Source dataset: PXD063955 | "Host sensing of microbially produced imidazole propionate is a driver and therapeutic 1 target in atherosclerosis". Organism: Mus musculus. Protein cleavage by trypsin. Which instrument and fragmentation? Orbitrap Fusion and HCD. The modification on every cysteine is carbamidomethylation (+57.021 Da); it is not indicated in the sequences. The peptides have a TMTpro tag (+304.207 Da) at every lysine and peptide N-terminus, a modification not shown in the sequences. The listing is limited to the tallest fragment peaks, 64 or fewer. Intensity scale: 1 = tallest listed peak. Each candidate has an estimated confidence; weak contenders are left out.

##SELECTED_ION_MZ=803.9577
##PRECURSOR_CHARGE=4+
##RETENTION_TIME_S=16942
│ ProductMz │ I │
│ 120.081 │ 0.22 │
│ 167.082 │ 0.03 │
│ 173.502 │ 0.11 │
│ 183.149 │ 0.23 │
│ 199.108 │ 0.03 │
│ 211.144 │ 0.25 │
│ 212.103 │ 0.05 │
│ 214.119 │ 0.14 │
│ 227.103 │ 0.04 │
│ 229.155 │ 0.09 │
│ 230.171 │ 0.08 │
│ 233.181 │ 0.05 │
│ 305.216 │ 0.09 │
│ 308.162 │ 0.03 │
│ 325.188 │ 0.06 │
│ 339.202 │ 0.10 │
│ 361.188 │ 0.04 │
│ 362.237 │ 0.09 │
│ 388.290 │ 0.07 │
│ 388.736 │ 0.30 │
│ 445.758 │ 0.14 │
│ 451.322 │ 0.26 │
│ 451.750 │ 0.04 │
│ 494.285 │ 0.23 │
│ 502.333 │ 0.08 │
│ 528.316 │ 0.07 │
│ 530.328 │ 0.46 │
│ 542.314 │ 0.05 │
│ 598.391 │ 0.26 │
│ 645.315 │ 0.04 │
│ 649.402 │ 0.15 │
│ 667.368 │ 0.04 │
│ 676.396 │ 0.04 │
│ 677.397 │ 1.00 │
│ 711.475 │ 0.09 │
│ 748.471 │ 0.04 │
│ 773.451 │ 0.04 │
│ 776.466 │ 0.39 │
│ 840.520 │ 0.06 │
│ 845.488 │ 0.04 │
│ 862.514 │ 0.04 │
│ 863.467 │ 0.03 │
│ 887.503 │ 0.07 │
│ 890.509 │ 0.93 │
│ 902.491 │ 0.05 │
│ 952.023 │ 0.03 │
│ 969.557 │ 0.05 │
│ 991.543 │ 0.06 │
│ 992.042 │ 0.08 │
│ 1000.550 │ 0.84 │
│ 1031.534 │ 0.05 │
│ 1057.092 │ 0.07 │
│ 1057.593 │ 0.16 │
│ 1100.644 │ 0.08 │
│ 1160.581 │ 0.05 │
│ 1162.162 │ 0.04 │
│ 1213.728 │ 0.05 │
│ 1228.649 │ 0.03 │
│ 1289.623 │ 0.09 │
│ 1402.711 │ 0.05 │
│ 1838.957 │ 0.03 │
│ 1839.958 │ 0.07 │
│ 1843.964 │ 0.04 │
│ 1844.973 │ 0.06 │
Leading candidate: GPAFVNPLIPENKEEEELFK, 0.99
Mods: only the fixed ones
Mass error: +2.1 ppm
Matched intensity: 78%
Bonds covered: 14 of 19
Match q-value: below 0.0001
From protein: Acyl-coenzyme A thioesterase 9, mitochondrial (Acot9, Q9R0X4)
Residues: 212-231
Taxon: Mus musculus
Measured neutral mass: 3211.802 Da
Marked peaks: 677.397 b4, 890.509 b6, 1000.550 y11++, 530.328 b3, 776.466 b5, 451.322 y1, 598.391 y2, 211.144 internal PL, 183.149 internal PL-CO, 120.081 Imm-F, 1057.593 y12++ M+1, 649.402 a4, 214.119 internal VN, 711.475 y3, 362.237 b1, 305.216 whole tag, 992.042 y11-NH3++, 502.333 a3, 1100.644 b8, 887.503 y9++, 1057.092 y12++, 325.188 internal NPL, 991.543 y11-H2O++, 840.520 y4, 969.557 y5, 212.103 internal NP, 902.491 internal PENKE, 1031.534 internal PENKEE, 1213.728 b9, 227.103 internal PE, 862.514 a6, 1162.162 y14++, 773.451 internal PENK, 676.396 internal ENK, 667.368 y11+++, 361.188 internal FVN, 748.471 a5, 952.023 y10++, 199.108 internal PE-CO